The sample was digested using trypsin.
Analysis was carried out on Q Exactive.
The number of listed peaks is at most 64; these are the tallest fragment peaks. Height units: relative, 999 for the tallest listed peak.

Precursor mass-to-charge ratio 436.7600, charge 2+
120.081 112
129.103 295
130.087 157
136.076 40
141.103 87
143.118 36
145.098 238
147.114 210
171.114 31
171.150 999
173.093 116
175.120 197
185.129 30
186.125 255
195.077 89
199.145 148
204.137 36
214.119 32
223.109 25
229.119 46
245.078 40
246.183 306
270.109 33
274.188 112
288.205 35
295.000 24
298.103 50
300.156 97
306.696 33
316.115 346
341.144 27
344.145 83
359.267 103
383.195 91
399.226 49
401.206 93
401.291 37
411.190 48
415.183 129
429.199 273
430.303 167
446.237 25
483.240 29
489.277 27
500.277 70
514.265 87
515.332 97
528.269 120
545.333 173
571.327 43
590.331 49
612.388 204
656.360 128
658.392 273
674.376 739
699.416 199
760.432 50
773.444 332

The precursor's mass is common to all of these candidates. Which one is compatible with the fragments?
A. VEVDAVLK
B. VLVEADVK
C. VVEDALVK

C.

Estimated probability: 99%
Ions assigned: 129.103 is y1-H2O, 130.087 is y1-NH3, 147.114 is y1, 171.150 is a2, 185.129 is internal AL, 199.145 is b2, 229.119 is internal VE, 245.078 is internal ED, 246.183 is y2, 298.103 is internal EDA-H2O, 300.156 is internal DAL, 316.115 is internal EDA, 344.145 is internal VED, 359.267 is y3, 399.226 is internal DALV, 415.183 is internal VEDA, 429.199 is internal EDAL, 430.303 is y4, 545.333 is y5, 656.360 is y6-H2O, 674.376 is y6, 773.444 is y7